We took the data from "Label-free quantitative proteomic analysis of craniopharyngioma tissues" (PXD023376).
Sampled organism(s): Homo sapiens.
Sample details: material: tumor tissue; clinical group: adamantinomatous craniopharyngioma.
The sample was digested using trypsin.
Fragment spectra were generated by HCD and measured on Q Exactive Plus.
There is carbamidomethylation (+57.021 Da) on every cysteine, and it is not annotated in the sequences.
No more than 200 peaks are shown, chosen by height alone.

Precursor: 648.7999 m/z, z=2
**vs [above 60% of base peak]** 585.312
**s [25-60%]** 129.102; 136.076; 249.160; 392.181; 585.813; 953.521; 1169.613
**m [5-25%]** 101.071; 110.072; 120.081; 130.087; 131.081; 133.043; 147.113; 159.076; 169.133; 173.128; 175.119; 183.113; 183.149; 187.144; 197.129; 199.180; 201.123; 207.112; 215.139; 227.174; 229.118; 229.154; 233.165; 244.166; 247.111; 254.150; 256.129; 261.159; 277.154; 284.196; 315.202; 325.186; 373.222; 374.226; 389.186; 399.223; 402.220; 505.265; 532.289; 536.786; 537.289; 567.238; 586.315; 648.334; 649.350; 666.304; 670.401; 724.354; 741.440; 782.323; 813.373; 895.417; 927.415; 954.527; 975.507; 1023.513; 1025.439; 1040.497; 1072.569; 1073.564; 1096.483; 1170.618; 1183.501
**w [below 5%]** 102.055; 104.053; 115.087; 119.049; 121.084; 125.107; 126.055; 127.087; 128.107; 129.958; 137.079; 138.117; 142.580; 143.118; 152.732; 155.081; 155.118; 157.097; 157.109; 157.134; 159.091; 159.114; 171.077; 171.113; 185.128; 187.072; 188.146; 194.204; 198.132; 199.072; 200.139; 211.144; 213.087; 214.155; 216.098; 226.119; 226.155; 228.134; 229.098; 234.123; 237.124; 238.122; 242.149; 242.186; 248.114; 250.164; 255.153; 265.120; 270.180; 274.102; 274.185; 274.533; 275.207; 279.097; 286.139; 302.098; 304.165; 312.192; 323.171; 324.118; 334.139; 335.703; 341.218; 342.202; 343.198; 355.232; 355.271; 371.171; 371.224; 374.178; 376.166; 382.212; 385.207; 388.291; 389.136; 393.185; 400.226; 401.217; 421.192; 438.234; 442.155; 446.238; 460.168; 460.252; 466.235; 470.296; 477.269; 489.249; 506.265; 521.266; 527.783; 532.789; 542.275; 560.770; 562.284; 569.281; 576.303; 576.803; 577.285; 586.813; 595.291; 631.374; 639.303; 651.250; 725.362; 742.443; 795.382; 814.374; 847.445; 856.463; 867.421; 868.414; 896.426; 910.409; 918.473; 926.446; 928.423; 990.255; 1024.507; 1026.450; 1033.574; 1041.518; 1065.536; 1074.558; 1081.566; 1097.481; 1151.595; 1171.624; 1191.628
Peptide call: LSADDAFMMAPK - 0.99
Mods: none | Molecular formula: C56H89N13O18S2 | Calculated monoisotopic mass: 1295.5890 Da | Bonds covered: 11 of 11 | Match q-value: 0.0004 | Protein's organism: Homo sapiens | Precursor neutral mass: 1295.585 Da | Residues whose order the peaks leave open: none
Labelled peaks: y1 (147.11); y2 (244.17); y3 (315.20); y4 (446.24); y5 (577.29); y6 (724.35); y7 (795.38); y8 (910.41); y9 (1025.44); y10 (1096.48); y11 (1183.50); b2 (201.12); y1-H2O (129.10); y1-NH3 (130.09); y2-H2O (226.16); b2-H2O (183.11); b3-H2O (254.15); a2 (173.13); Imm-M (104.05); Imm-F (120.08); Imm-F M+1 (121.08); b3-H2O M+1 (255.15); y6 M+1 (725.36); y9 M+1 (1026.45); y10 M+1 (1097.48)